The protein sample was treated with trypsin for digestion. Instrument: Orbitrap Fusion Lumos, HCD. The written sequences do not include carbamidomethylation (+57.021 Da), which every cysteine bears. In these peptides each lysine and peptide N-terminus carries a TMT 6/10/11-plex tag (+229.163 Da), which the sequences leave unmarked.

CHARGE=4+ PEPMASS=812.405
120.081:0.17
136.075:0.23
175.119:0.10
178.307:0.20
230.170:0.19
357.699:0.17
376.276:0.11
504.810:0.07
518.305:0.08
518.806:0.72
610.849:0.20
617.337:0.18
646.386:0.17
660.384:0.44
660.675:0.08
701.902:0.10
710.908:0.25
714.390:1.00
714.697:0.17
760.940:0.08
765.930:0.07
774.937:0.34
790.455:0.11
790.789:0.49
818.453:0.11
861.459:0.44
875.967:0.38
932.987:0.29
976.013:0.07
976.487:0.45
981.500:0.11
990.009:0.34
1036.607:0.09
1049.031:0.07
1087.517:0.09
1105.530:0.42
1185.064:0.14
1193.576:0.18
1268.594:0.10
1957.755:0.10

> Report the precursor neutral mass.
3245.591 Da, where the mass equals 4 times (m/z − 1.00728).

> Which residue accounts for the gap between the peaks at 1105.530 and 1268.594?
The distance between the peaks is 163.064, which fits the residue mass of tyrosine (Y), 163.063.

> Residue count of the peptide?
25 residues long.

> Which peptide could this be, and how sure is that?
SSSTSKPSVTQSDNNYEDFPNSQIR
Estimated probability: 0.99

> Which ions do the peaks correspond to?
175.119 -> y1 | 617.337 -> y5 | 714.390 -> y6 | 357.699 -> y6++ | 861.459 -> y7 | 976.487 -> y8 | 1105.530 -> y9 | 1268.594 -> y10 | 1036.607 -> b6 | 518.806 -> b6++ | 610.849 -> b8++ | 660.384 -> b9++ | 710.908 -> b10++ | 774.937 -> b11++ | 818.453 -> b12++ | 875.967 -> b13++ | 932.987 -> b14++ | 990.009 -> b15++ | 1193.576 -> b18++ | 1087.517 -> y9-H2O | 701.902 -> b10-H2O++ | 765.930 -> b11-H2O++ | 981.500 -> b15-NH3++ | 1185.064 -> b18-NH3++ | 120.081 -> imm F | 136.075 -> imm Y | 230.170 -> intact tag

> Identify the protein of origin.
Dihydrolipoyllysine-residue acetyltransferase component 1 of pyruvate dehydrogenase complex, mitochondrial (LTA3, Q0WQF7), residues 392 to 416; number of other genes with the same peptide: 3.